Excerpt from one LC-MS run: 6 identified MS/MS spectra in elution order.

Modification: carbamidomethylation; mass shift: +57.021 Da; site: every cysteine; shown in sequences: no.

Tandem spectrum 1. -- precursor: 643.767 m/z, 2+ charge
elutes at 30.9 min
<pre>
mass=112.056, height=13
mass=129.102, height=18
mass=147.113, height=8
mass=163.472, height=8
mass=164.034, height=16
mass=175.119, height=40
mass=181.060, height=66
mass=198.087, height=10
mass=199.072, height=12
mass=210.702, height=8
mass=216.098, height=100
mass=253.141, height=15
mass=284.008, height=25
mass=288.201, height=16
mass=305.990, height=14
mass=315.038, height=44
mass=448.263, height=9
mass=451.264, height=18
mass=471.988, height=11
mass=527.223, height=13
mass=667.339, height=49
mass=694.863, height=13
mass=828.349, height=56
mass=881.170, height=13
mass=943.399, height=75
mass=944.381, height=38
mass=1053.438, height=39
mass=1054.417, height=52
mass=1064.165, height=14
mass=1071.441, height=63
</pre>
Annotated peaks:
175.12 → y(1) +R
288.20 → y(2) +L
451.26 → y(3) +Y
667.34 → y(5) +SE
1071.44 → y(8) +Q[+0.9840]DC
216.10 → b(2) +SQ
1053.44 → y(8)-H2O
1054.42 → y(8)-NH3
527.22 → y(8)-H2O(2+)
198.09 → b(2)-H2O
199.07 → b(2)-NH3
Leading candidate: SQQ[+0.9840]DCSEYLR
Est. probability: 0.99
Mods: deamidation on Q3; Cleavages seen: 5 of 9; Protein's organism: Homo sapiens; Observed mass: 1285.519 Da

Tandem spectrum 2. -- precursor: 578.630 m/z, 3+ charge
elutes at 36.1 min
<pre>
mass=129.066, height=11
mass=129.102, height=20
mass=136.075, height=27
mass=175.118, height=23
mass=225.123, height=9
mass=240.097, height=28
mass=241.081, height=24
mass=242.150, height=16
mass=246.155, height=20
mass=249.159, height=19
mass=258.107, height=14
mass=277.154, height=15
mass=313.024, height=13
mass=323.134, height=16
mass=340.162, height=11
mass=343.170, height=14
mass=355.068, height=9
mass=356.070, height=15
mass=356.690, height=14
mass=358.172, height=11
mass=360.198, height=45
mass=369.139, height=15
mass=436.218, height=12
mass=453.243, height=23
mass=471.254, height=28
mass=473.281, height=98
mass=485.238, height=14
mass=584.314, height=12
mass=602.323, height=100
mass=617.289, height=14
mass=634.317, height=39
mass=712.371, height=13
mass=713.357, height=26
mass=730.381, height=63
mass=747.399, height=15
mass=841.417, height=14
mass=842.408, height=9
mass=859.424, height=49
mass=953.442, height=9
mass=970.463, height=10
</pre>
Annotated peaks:
175.12 → y(1) +R
246.16 → y(2) +A
360.20 → y(3) +N
473.28 → y(4) +L
602.32 → y(5) +E
730.38 → y(6) +Q
859.42 → y(7) +E
358.17 → b(3) +DNK
471.25 → b(4) +L
634.32 → b(5) +Y
747.40 → b(6) +L
343.17 → y(3)-NH3
584.31 → y(5)-H2O
712.37 → y(6)-H2O
713.36 → y(6)-NH3
356.69 → y(6)-H2O(2+)
841.42 → y(7)-H2O
970.46 → y(8)-NH3
485.24 → y(8)-H2O(2+)
340.16 → b(3)-H2O
453.24 → b(4)-H2O
617.29 → b(5)-NH3
240.10 → QE-H2O internal
242.15 → LQ internal
249.16 → LY-CO internal
258.11 → QE internal
277.15 → LY internal
136.08 → Y immonium
Leading candidate: DNKLYLQEQELNAR
Est. probability: 0.99
Mods: none; Cleavages seen: 11 of 13; Protein's organism: Homo sapiens; Observed mass: 1732.868 Da

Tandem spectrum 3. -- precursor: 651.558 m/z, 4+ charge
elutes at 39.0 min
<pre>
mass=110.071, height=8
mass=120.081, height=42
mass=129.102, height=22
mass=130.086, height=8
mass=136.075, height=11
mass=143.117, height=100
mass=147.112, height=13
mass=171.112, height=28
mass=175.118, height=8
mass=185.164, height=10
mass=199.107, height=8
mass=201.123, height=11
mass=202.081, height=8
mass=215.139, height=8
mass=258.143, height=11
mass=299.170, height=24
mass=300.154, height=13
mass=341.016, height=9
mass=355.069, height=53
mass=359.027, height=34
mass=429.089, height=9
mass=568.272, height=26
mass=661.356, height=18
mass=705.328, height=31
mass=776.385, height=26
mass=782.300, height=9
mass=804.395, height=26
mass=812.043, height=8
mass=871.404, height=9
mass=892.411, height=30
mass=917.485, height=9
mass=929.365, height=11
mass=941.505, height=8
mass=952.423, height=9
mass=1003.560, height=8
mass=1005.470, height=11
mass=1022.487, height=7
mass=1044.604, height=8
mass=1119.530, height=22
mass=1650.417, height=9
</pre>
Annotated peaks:
147.11 → y(1) +K
568.27 → y(5)
705.33 → y(6) +H
804.40 → y(7) +V
917.49 → y(8) +I
1022.49 → y(18)(2+)
171.11 → b(2) +GI
952.42 → b(10)
129.10 → y(1)-H2O
130.09 → y(1)-NH3
143.12 → a(2)
258.14 → a(3)
110.07 → H immonium
120.08 → F immonium
136.08 → Y immonium
Leading candidate: GIDSEGHAANFVETEQIVHYNGSK with an M+1 precursor
Est. probability: 0.90
Mods: none; Cleavages seen: 8 of 23; Protein's organism: Homo sapiens; Observed mass: 2602.203 Da (M+1 peak)

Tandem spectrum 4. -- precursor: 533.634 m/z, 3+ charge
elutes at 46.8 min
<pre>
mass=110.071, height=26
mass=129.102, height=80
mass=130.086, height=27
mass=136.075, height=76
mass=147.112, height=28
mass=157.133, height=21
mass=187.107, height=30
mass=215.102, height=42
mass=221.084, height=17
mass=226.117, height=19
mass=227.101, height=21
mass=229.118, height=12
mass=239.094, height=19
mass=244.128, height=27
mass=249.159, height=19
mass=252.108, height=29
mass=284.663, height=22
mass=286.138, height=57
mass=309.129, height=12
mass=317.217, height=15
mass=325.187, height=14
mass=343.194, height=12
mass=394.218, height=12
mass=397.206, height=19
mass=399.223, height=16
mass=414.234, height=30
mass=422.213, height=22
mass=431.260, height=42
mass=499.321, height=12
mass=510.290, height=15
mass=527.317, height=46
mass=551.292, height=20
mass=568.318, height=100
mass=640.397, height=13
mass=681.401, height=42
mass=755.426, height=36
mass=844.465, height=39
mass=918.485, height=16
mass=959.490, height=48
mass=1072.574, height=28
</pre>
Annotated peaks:
147.11 → y(1) +K
317.22 → y(3) +GL
431.26 → y(4) +N
568.32 → y(5) +H
284.66 → y(5)(2+)
681.40 → y(6) +I
844.47 → y(7) +Y
959.49 → y(8) +D
1072.57 → y(9) +L
244.13 → b(2) +KD
343.19 → b(3) +V
414.23 → b(4) +A
527.32 → b(5) +I
640.40 → b(6) +L
755.43 → b(7) +D
918.49 → b(8) +Y
129.10 → y(1)-H2O
130.09 → y(1)-NH3
551.29 → y(5)-NH3
226.12 → b(2)-H2O
227.10 → b(2)-NH3
325.19 → b(3)-H2O
397.21 → b(4)-NH3
510.29 → b(5)-NH3
499.32 → a(5)
187.11 → DV-CO internal
215.10 → DV internal
229.12 → LD internal
252.11 → HN internal
286.14 → DVA internal
309.13 → HNG internal
399.22 → DVAI internal
422.21 → IHNG internal
110.07 → H immonium
136.08 → Y immonium
Leading candidate: KDVAILDYIHNGLK
Est. probability: 0.99
Mods: none; Cleavages seen: 11 of 13; Protein's organism: Homo sapiens; Observed mass: 1597.880 Da

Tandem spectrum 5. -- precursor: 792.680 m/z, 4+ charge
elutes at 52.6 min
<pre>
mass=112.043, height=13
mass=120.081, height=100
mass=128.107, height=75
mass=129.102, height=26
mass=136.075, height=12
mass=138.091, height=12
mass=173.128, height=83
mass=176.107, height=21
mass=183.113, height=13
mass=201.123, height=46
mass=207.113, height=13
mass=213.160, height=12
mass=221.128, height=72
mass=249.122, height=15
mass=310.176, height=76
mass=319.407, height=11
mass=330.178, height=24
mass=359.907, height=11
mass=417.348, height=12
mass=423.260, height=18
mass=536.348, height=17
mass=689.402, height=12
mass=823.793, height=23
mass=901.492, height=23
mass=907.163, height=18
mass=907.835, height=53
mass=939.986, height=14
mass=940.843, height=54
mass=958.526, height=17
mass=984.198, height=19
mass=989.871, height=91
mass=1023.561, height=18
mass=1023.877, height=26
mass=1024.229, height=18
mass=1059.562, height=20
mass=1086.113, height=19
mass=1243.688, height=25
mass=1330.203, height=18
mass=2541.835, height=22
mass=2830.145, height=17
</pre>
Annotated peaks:
310.18 → y(2) +YK
423.26 → y(3) +L
536.35 → y(4) +L
901.49 → y(15)(2+)
1086.11 → y(18)(2+) +QKI
907.16 → y(23)(3+)
940.84 → y(24)(3+) +T
989.87 → y(25)(3+) +F
1023.56 → y(26)(3+) +T
201.12 → b(2) +VT
129.10 → y(1)-H2O
183.11 → b(2)-H2O
330.18 → b(3)-H2O
173.13 → a(2)
213.16 → VL internal
221.13 → TF-CO internal
249.12 → TF internal
120.08 → F immonium
136.08 → Y immonium
Leading candidate: VTFTSFQSVQKITSRFPKDTAYVLLYK
Est. probability: 0.90
Mods: none; Cleavages seen: 9 of 26; Protein's organism: Homo sapiens; Observed mass: 3166.691 Da

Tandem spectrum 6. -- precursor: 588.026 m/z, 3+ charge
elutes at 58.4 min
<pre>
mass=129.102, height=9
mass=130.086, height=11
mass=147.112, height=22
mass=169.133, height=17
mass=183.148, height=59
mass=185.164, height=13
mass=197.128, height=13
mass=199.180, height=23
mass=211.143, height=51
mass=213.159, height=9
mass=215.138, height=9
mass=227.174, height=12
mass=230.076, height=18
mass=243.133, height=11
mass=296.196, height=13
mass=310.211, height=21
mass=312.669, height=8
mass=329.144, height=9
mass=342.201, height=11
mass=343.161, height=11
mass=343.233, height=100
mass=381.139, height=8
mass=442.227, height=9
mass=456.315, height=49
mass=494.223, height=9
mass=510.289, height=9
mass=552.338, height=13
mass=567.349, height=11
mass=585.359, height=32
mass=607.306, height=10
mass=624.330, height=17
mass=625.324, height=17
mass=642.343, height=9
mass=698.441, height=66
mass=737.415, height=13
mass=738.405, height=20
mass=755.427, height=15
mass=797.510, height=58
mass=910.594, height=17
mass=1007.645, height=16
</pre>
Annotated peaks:
147.11 → y(1) +K
343.23 → y(3) +PV
456.32 → y(4) +L
585.36 → y(5) +E
698.44 → y(6) +L
797.51 → y(7) +V
910.59 → y(8) +L
1007.65 → y(9) +P
227.17 → b(2) +IL
342.20 → b(3) +D
642.34 → b(6) +NVS
755.43 → b(7) +L
129.10 → y(1)-H2O
130.09 → y(1)-NH3
567.35 → y(5)-H2O
624.33 → b(6)-H2O
737.42 → b(7)-H2O
738.41 → b(7)-NH3
199.18 → a(2)
169.13 → PV-CO internal
183.15 → LP-CO internal
185.16 → LV-CO internal
197.13 → PV internal
211.14 → LP internal
213.16 → LV internal
215.14 → LE-CO internal
230.08 → DN internal
243.13 → LE internal
310.21 → PLV internal
329.14 → DNV internal
343.16 → LDN internal
442.23 → LDNV internal
552.34 → PLVLE internal
Leading candidate: ILDNVSLPLVLELPVK
Est. probability: 0.99
Mods: none; Cleavages seen: 11 of 15; Protein's organism: Homo sapiens; Observed mass: 1761.056 Da

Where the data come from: The sample was prepared from Homo sapiens. The proteins underwent trypsin digestion. Precursor fragmentation: HCD.